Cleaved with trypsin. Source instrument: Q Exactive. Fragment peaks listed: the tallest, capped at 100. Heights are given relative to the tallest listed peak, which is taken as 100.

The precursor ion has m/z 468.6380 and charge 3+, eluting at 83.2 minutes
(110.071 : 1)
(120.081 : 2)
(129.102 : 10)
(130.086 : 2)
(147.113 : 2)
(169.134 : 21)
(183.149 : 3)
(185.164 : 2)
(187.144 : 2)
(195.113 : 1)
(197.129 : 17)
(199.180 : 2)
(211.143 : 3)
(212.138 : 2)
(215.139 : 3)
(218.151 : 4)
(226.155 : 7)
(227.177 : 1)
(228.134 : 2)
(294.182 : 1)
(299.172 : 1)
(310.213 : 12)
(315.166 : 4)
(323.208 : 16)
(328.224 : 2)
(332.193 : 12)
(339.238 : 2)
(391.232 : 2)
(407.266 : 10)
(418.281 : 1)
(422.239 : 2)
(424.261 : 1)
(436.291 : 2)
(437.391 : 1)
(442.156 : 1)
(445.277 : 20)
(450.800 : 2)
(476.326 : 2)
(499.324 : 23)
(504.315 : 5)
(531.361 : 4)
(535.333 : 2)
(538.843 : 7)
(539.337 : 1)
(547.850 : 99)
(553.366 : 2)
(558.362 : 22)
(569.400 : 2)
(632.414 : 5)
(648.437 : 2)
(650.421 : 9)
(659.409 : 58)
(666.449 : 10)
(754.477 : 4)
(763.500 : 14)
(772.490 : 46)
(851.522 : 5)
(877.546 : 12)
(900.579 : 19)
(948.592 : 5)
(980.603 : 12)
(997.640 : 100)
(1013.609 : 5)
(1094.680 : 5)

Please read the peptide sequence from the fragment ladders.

The precursor, m/z 468.6380 with charge state 3+, has neutral mass 1402.892 Da.

The y series goes from the C-terminus, and its starting value is water plus a proton (19.018):
y1 147.113: +128.095 = K
y2 218.151: +71.038 = A
y3 332.193: +114.042 = N
y4 445.277: +113.084 = L/I
y5 558.362: +113.085 = L/I
y6 659.409: +101.047 = T
y7 772.490: +113.081 = L/I
y8 900.579: +128.089 = K
y9 997.640: +97.061 = P
Difference between MH+ and the last y ion: 406.26 = unidentified residues

b ions: N-terminus first, starting mass one proton (1.007):
b2 197.129: +196.122 = maybe P + V; order not shown
b3 310.213: +113.084 = L/I
b4 407.266: +97.053 = P
b5 504.315: +97.049 = P
b6 632.414: +128.099 = K

Putting the steps together: {196.122}LPPKLTLLNAK. This is not a full sequence. Any L could be I.

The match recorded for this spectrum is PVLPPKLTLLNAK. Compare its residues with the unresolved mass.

PV weighs 196.121, for the gap of 196.122.
Whole peptide: calculated 1402.891 Da, measured 1402.892.

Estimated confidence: 0.99
Fragment assignments: 147.113 (y1) | 218.151 (y2) | 332.193 (y3) | 445.277 (y4) | 558.362 (y5) | 659.409 (y6) | 772.490 (y7) | 900.579 (y8) | 450.800 (y8^2) | 997.640 (y9) | 499.324 (y9^2) | 547.850 (y10^2) | 197.129 (b2) | 310.213 (b3) | 407.266 (b4) | 504.315 (b5) | 632.414 (b6) | 129.102 (y1-H2O) | 130.086 (y1-NH3) | 315.166 (y3-NH3) | 754.477 (y7-H2O) | 538.843 (y10-H2O^2) | 539.337 (y10-NH3^2) | 169.134 (a2) | 476.326 (a5) | 183.149 (LP-CO internal) | 187.144 (LT-CO internal) | 195.113 (PP internal) | 199.180 (LL-CO internal) | 211.143 (LP internal) | 215.139 (LT internal) | 226.155 (PK internal) | 227.177 (LL internal) | 228.134 (LN internal) | 299.172 (LNA internal) | 323.208 (PPK internal) | 328.224 (LTL internal) | 339.238 (PKL internal) | 436.291 (LPPK internal) | 650.421 (PPKLTL internal)